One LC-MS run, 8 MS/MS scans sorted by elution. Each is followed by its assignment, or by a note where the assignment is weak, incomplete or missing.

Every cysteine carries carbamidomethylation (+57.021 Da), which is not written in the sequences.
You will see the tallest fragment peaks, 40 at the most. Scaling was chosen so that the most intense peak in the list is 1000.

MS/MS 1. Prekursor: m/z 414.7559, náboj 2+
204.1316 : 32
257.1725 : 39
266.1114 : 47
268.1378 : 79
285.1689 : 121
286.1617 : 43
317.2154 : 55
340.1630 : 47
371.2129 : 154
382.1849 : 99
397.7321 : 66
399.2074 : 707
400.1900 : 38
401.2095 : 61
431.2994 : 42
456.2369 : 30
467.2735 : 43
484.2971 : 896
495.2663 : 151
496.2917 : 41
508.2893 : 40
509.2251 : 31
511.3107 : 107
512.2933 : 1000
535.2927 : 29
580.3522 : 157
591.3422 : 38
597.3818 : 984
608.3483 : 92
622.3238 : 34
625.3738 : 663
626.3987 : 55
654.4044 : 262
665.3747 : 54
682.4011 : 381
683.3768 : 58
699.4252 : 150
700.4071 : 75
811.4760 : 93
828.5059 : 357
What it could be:
1. RQNLLGK, probability 0.95
PTMs: none; Matched intensity: 82%; Bond coverage: 5 of 6; From protein: DNA-directed RNA polymerase subunit beta' (rpoC, A5FIJ4); Protein's organism: Flavobacterium johnsoniae; Order not fixed by the main ion series: R1-Q2
Fragment annotation:
204.1316 : 32 (y2)
257.1725 : 39 (a2)
266.1114 : 47 (n/a)
268.1378 : 79 (b2-NH3)
285.1689 : 121 (b2)
286.1617 : 43 (n/a)
317.2154 : 55 (y3)
340.1630 : 47 (n/a)
371.2129 : 154 (a3)
382.1849 : 99 (b3-NH3)
397.7321 : 66 (n/a)
399.2074 : 707 (b3)
400.1900 : 38 (n/a)
401.2095 : 61 (n/a)
431.2994 : 42 (n/a)
456.2369 : 30 (n/a)
467.2735 : 43 (n/a)
484.2971 : 896 (a4)
495.2663 : 151 (b4-NH3)
496.2917 : 41 (n/a)
508.2893 : 40 (n/a)
509.2251 : 31 (n/a)
511.3107 : 107 (n/a)
512.2933 : 1000 (b4)
535.2927 : 29 (n/a)
580.3522 : 157 (n/a)
591.3422 : 38 (n/a)
597.3818 : 984 (a5)
608.3483 : 92 (b5-NH3)
622.3238 : 34 (n/a)
625.3738 : 663 (b5)
626.3987 : 55 (n/a)
654.4044 : 262 (a6)
665.3747 : 54 (b6-NH3)
682.4011 : 381 (b6)
683.3768 : 58 (n/a)
699.4252 : 150 (n/a)
700.4071 : 75 (n/a)
811.4760 : 93 (n/a)
828.5059 : 357 (p)

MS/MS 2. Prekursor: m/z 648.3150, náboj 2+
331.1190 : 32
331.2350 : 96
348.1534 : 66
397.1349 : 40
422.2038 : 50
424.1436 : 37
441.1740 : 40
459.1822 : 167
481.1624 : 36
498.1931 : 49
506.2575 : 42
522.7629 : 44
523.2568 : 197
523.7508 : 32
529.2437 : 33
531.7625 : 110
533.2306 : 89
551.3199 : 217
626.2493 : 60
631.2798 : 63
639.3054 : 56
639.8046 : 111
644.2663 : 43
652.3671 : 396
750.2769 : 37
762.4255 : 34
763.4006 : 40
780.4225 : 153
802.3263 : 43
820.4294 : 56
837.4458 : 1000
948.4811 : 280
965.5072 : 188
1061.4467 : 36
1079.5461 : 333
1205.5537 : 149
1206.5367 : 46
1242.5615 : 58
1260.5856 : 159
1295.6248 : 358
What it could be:
1. TDNQGQTGYLAK, probability 0.99
PTMs: none; Matched intensity: 77%; Bond coverage: 8 of 11; From protein: Type IV secretion system putative lipoprotein virB7 (SAMN05444388_10113, A0A1M5FMN5); Protein's organism: Flavobacterium johnsoniae; Order not fixed by the main ion series: T1-D2, L10-K12
Fragment annotation:
331.1190 : 32 (b3)
331.2350 : 96 (y3)
348.1534 : 66 (n/a)
397.1349 : 40 (n/a)
422.2038 : 50 (n/a)
424.1436 : 37 (n/a)
441.1740 : 40 (b4-H2O)
459.1822 : 167 (b4)
481.1624 : 36 (n/a)
498.1931 : 49 (b5-H2O)
506.2575 : 42 (n/a)
522.7629 : 44 (n/a)
523.2568 : 197 (n/a)
523.7508 : 32 (n/a)
529.2437 : 33 (n/a)
531.7625 : 110 (y10-NH3++)
533.2306 : 89 (n/a)
551.3199 : 217 (y5)
626.2493 : 60 (b6-H2O)
631.2798 : 63 (n/a)
639.3054 : 56 (p-H2O++)
639.8046 : 111 (p-NH3++)
644.2663 : 43 (b6)
652.3671 : 396 (y6)
750.2769 : 37 (n/a)
762.4255 : 34 (y7-H2O)
763.4006 : 40 (y7-NH3)
780.4225 : 153 (y7)
802.3263 : 43 (b8)
820.4294 : 56 (y8-NH3)
837.4458 : 1000 (y8)
948.4811 : 280 (y9-NH3)
965.5072 : 188 (y9)
1061.4467 : 36 (b10-NH3)
1079.5461 : 333 (y10)
1205.5537 : 149 (n/a)
1206.5367 : 46 (n/a)
1242.5615 : 58 (n/a)
1260.5856 : 159 (n/a)
1295.6248 : 358 (p)

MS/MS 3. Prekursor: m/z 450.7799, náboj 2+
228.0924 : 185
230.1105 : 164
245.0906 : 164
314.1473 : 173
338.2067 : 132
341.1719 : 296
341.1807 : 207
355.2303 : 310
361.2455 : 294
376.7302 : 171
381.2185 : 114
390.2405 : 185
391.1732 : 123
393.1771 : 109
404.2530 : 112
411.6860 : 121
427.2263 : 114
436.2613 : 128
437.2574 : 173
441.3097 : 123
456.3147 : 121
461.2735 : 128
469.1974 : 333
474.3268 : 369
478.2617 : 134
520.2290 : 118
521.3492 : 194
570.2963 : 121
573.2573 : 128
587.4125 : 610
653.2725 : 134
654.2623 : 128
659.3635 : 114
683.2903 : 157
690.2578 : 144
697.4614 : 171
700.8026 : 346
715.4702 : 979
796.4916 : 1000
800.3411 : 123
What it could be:
1. NAQIIITK, probability 0.98
PTMs: none; Matched intensity: 33%; Bond coverage: 4 of 7; From protein: YaiO beta-barrel domain-containing protein (Fjoh_3923, A5FCY8); Protein's organism: Flavobacterium johnsoniae; Order not fixed by the main ion series: N1-A2, I6-K8
Fragment annotation:
228.0924 : 185 (n/a)
230.1105 : 164 (n/a)
245.0906 : 164 (n/a)
314.1473 : 173 (b3)
338.2067 : 132 (n/a)
341.1719 : 296 (n/a)
341.1807 : 207 (n/a)
355.2303 : 310 (n/a)
361.2455 : 294 (y3)
376.7302 : 171 (n/a)
381.2185 : 114 (n/a)
390.2405 : 185 (n/a)
391.1732 : 123 (n/a)
393.1771 : 109 (n/a)
404.2530 : 112 (n/a)
411.6860 : 121 (n/a)
427.2263 : 114 (b4)
436.2613 : 128 (n/a)
437.2574 : 173 (n/a)
441.3097 : 123 (internal IIIT)
456.3147 : 121 (y4-H2O)
461.2735 : 128 (n/a)
469.1974 : 333 (n/a)
474.3268 : 369 (y4)
478.2617 : 134 (n/a)
520.2290 : 118 (n/a)
521.3492 : 194 (n/a)
570.2963 : 121 (n/a)
573.2573 : 128 (n/a)
587.4125 : 610 (y5)
653.2725 : 134 (n/a)
654.2623 : 128 (n/a)
659.3635 : 114 (n/a)
683.2903 : 157 (n/a)
690.2578 : 144 (n/a)
697.4614 : 171 (y6-H2O)
700.8026 : 346 (n/a)
715.4702 : 979 (y6)
796.4916 : 1000 (n/a)
800.3411 : 123 (n/a)

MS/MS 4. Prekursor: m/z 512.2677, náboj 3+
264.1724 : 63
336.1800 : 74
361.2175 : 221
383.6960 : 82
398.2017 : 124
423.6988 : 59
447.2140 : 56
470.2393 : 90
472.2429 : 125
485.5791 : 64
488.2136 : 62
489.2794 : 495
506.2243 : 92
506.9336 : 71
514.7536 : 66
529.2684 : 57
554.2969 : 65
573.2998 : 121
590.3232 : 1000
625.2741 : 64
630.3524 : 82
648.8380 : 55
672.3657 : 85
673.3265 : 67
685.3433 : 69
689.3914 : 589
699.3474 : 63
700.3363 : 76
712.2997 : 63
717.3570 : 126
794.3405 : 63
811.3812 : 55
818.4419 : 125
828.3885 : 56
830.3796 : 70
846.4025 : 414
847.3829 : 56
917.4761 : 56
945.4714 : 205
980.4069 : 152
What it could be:
1. KPFNETEVTQSVR, probability 0.90
PTMs: none; Matched intensity: 72%; Bond coverage: 5 of 12; Order not fixed by the main ion series: K1-T6, S11-R13
Fragment annotation:
264.1724 : 63 (n/a)
336.1800 : 74 (n/a)
361.2175 : 221 (y3)
383.6960 : 82 (n/a)
398.2017 : 124 (n/a)
423.6988 : 59 (b7++)
447.2140 : 56 (n/a)
470.2393 : 90 (b4-NH3)
472.2429 : 125 (y4-NH3)
485.5791 : 64 (n/a)
488.2136 : 62 (internal PFNE)
489.2794 : 495 (y4)
506.2243 : 92 (n/a)
506.9336 : 71 (n/a)
514.7536 : 66 (b9-H2O++)
529.2684 : 57 (n/a)
554.2969 : 65 (n/a)
573.2998 : 121 (y5-NH3)
590.3232 : 1000 (y5)
625.2741 : 64 (n/a)
630.3524 : 82 (n/a)
648.8380 : 55 (n/a)
672.3657 : 85 (y6-NH3)
673.3265 : 67 (n/a)
685.3433 : 69 (n/a)
689.3914 : 589 (y6)
699.3474 : 63 (b6-H2O)
700.3363 : 76 (b6-NH3)
712.2997 : 63 (n/a)
717.3570 : 126 (b6)
794.3405 : 63 (n/a)
811.3812 : 55 (n/a)
818.4419 : 125 (y7)
828.3885 : 56 (b7-H2O)
830.3796 : 70 (n/a)
846.4025 : 414 (b7)
847.3829 : 56 (n/a)
917.4761 : 56 (a8)
945.4714 : 205 (b8)
980.4069 : 152 (n/a)

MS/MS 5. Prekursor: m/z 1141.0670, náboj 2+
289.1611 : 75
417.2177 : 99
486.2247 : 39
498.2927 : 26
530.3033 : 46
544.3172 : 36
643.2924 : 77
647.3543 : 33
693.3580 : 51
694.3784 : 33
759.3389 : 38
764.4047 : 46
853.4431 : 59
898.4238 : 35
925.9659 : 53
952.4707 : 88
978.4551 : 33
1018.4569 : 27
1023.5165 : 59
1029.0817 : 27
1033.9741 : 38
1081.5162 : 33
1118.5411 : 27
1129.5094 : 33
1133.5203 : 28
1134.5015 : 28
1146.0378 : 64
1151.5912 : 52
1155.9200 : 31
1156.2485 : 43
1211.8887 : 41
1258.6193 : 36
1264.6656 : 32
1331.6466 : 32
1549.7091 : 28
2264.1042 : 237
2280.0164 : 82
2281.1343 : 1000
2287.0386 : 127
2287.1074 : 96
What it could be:
1. ITESITEN[Deamidated]QLQATSAYLQNR, probability 0.60
2. ITESITENQ[Deamidated]LQATSAYLQNR, probability 0.35
From protein: Cobalt-zinc-cadmium resistance protein CzcA (SAMN05444388_1253, A0A1M6Y2J2); Protein's organism: Flavobacterium johnsoniae
Fragment annotation (first sequence):
289.1611 : 75 (y2)
417.2177 : 99 (y3)
486.2247 : 39 (n/a)
498.2927 : 26 (n/a)
530.3033 : 46 (y4)
544.3172 : 36 (n/a)
643.2924 : 77 (n/a)
647.3543 : 33 (n/a)
693.3580 : 51 (y5)
694.3784 : 33 (n/a)
759.3389 : 38 (n/a)
764.4047 : 46 (y6)
853.4431 : 59 (n/a)
898.4238 : 35 (n/a)
925.9659 : 53 (y16++)
952.4707 : 88 (y8)
978.4551 : 33 (n/a)
1018.4569 : 27 (n/a)
1023.5165 : 59 (y9)
1029.0817 : 27 (n/a)
1033.9741 : 38 (n/a)
1081.5162 : 33 (n/a)
1118.5411 : 27 (n/a)
1129.5094 : 33 (n/a)
1133.5203 : 28 (n/a)
1134.5015 : 28 (n/a)
1146.0378 : 64 (n/a)
1151.5912 : 52 (y10)
1155.9200 : 31 (n/a)
1156.2485 : 43 (n/a)
1211.8887 : 41 (n/a)
1258.6193 : 36 (b11)
1264.6656 : 32 (y11)
1331.6466 : 32 (n/a)
1549.7091 : 28 (n/a)
2264.1042 : 237 (n/a)
2280.0164 : 82 (n/a)
2281.1343 : 1000 (p)
2287.0386 : 127 (n/a)
2287.1074 : 96 (n/a)

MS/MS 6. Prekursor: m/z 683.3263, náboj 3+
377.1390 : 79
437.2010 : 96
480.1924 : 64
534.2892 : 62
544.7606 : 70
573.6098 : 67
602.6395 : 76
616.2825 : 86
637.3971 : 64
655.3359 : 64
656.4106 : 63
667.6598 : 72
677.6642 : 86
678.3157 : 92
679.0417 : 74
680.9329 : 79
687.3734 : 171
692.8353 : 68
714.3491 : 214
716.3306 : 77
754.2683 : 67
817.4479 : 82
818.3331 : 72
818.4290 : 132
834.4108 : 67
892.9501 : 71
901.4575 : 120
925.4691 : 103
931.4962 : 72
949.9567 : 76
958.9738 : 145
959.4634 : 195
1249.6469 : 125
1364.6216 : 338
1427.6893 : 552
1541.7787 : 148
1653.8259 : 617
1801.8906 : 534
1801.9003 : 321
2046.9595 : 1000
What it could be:
1. MDFNLTEEHLMIQQ[Deamidated]AAR, probability 0.45
2. MDFNLTEEHLMIQ[Deamidated]QAAR, probability 0.35
3. other, probability 0.20
Fragment annotation (first sequence):
377.1390 : 79 (n/a)
437.2010 : 96 (n/a)
480.1924 : 64 (n/a)
534.2892 : 62 (n/a)
544.7606 : 70 (n/a)
573.6098 : 67 (n/a)
602.6395 : 76 (n/a)
616.2825 : 86 (n/a)
637.3971 : 64 (n/a)
655.3359 : 64 (n/a)
656.4106 : 63 (n/a)
667.6598 : 72 (n/a)
677.6642 : 86 (n/a)
678.3157 : 92 (n/a)
679.0417 : 74 (n/a)
680.9329 : 79 (n/a)
687.3734 : 171 (y6)
692.8353 : 68 (n/a)
714.3491 : 214 (y12++)
716.3306 : 77 (n/a)
754.2683 : 67 (n/a)
817.4479 : 82 (n/a)
818.3331 : 72 (n/a)
818.4290 : 132 (y7)
834.4108 : 67 (n/a)
892.9501 : 71 (y15-NH3++)
901.4575 : 120 (y15++)
925.4691 : 103 (n/a)
931.4962 : 72 (y8)
949.9567 : 76 (y16-H2O++)
958.9738 : 145 (y16++)
959.4634 : 195 (n/a)
1249.6469 : 125 (n/a)
1364.6216 : 338 (n/a)
1427.6893 : 552 (y12)
1541.7787 : 148 (n/a)
1653.8259 : 617 (n/a)
1801.8906 : 534 (y15)
1801.9003 : 321 (n/a)
2046.9595 : 1000 (n/a)

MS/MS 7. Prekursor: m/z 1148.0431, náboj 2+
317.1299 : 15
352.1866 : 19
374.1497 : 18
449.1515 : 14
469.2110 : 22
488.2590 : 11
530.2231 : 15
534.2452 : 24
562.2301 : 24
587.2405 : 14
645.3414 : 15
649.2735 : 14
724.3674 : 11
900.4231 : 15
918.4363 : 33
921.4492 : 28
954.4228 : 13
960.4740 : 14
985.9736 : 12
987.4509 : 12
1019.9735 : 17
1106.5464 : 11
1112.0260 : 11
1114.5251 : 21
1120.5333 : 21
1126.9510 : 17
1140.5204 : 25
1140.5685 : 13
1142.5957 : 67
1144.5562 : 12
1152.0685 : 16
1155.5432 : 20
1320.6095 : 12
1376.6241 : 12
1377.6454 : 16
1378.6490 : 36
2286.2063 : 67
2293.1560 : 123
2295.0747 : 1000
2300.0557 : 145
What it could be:
1. MN[Deamidated]AMISLGVPYSAQDVENAQR, probability 0.60
2. other, probability 0.40
Fragment annotation:
317.1299 : 15 (n/a)
352.1866 : 19 (n/a)
374.1497 : 18 (n/a)
449.1515 : 14 (b4)
469.2110 : 22 (n/a)
488.2590 : 11 (y4)
530.2231 : 15 (n/a)
534.2452 : 24 (a5)
562.2301 : 24 (b5)
587.2405 : 14 (n/a)
645.3414 : 15 (n/a)
649.2735 : 14 (b6)
724.3674 : 11 (n/a)
900.4231 : 15 (b9-H2O)
918.4363 : 33 (b9)
921.4492 : 28 (n/a)
954.4228 : 13 (n/a)
960.4740 : 14 (n/a)
985.9736 : 12 (n/a)
987.4509 : 12 (n/a)
1019.9735 : 17 (n/a)
1106.5464 : 11 (n/a)
1112.0260 : 11 (n/a)
1114.5251 : 21 (n/a)
1120.5333 : 21 (n/a)
1126.9510 : 17 (n/a)
1140.5204 : 25 (n/a)
1140.5685 : 13 (n/a)
1142.5957 : 67 (n/a)
1144.5562 : 12 (n/a)
1152.0685 : 16 (n/a)
1155.5432 : 20 (n/a)
1320.6095 : 12 (n/a)
1376.6241 : 12 (n/a)
1377.6454 : 16 (y12)
1378.6490 : 36 (n/a)
2286.2063 : 67 (n/a)
2293.1560 : 123 (n/a)
2295.0747 : 1000 (p)
2300.0557 : 145 (n/a)

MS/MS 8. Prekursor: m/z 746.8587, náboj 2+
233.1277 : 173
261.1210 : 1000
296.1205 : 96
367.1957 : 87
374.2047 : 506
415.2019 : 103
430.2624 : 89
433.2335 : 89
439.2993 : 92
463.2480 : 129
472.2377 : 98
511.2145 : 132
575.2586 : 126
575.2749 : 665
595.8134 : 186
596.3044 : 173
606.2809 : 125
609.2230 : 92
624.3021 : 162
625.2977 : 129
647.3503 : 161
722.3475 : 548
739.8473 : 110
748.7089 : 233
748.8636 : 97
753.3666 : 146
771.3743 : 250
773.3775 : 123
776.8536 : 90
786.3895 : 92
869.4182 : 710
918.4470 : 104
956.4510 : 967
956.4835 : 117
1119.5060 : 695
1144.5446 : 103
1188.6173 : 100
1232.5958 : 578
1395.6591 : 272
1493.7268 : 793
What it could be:
1. PYIYSFFPESSR, probability 0.99
PTMs: none; Matched intensity: 68%; Bond coverage: 8 of 11; From protein: Iron complex outermembrane recepter protein (SAMN05444388_101451, A0A1M5GK54); Protein's organism: Flavobacterium johnsoniae; Order not fixed by the main ion series: P8-E9, S10-R12
Fragment annotation:
233.1277 : 173 (a2)
261.1210 : 1000 (b2)
296.1205 : 96 (n/a)
367.1957 : 87 (n/a)
374.2047 : 506 (b3)
415.2019 : 103 (n/a)
430.2624 : 89 (n/a)
433.2335 : 89 (n/a)
439.2993 : 92 (n/a)
463.2480 : 129 (n/a)
472.2377 : 98 (n/a)
511.2145 : 132 (n/a)
575.2586 : 126 (n/a)
575.2749 : 665 (y5)
595.8134 : 186 (n/a)
596.3044 : 173 (a5)
606.2809 : 125 (b5-H2O)
609.2230 : 92 (n/a)
624.3021 : 162 (b5)
625.2977 : 129 (n/a)
647.3503 : 161 (n/a)
722.3475 : 548 (y6)
739.8473 : 110 (n/a)
748.7089 : 233 (n/a)
748.8636 : 97 (n/a)
753.3666 : 146 (b6-H2O)
771.3743 : 250 (b6)
773.3775 : 123 (n/a)
776.8536 : 90 (n/a)
786.3895 : 92 (n/a)
869.4182 : 710 (y7)
918.4470 : 104 (b7)
956.4510 : 967 (y8)
956.4835 : 117 (n/a)
1119.5060 : 695 (y9)
1144.5446 : 103 (b9)
1188.6173 : 100 (n/a)
1232.5958 : 578 (y10)
1395.6591 : 272 (y11)
1493.7268 : 793 (n/a)

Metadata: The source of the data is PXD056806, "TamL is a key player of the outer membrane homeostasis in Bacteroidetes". The material is from Flavobacterium johnsoniae. Experimental condition: medium: CYE medium. Enzyme: trypsin. MS/MS acquired on timsTOF Pro.